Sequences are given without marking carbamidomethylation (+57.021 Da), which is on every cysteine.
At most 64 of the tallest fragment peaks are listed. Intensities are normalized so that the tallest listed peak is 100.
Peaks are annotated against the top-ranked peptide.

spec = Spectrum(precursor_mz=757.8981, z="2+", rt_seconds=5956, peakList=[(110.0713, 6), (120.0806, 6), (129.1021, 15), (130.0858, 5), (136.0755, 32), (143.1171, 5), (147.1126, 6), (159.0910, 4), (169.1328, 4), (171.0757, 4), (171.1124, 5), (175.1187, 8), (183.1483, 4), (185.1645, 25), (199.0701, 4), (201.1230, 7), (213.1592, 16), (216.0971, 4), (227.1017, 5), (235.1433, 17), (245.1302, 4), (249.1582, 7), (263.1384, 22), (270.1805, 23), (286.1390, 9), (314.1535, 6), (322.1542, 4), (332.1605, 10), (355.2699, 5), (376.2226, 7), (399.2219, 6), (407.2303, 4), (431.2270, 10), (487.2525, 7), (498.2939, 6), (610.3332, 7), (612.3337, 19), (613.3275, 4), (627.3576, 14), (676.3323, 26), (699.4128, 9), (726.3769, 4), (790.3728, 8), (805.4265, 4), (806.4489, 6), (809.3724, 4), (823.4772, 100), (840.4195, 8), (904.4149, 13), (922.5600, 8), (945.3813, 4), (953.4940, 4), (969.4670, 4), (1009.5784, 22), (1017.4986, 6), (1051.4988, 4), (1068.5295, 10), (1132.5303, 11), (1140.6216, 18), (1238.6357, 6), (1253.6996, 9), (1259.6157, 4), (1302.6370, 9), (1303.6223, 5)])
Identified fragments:
129.1021 → y1-H2O
130.0858 → y1-NH3
147.1126 → y1
185.1645 → a2
213.1592 → b2
270.1805 → b3
286.1390 → int. GLD
399.2219 → int. LGLD
407.2303 → y3
498.2939 → b5
612.3337 → y6-CH4SO
676.3323 → y6
726.3769 → y7-CH4SO
790.3728 → y7
840.4195 → y8-CH4SO
904.4149 → y8
1017.4986 → y9
1068.5295 → y10-CH4SO
1132.5303 → y10
1238.6357 → y12-CH4SO
1302.6370 → y12
Call: VLGLDINNPGDM(ox)LK
Confidence: 99%
Lower-ranked matches: -
Mods: oxidation on M12
Theoretical neutral mass: 1513.7810 Da
Error: +0.4 ppm
Intensity explained: 36%
Cleavages seen: 9 of 13
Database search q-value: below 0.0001
Taxon: Mytilus edulis
Observed mass: 1513.782 Da
Order taken from the database: V1-L2, P9-D11, M12-L13

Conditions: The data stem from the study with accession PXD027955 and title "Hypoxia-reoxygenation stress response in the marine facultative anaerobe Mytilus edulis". Species: Mytilus edulis. Conditions of this sample: material: digestive gland mitochondria; extract: phosphoprotein enrichment; treatment: normoxic control. Enzyme: trypsin. Mass spectrometer used: Q Exactive.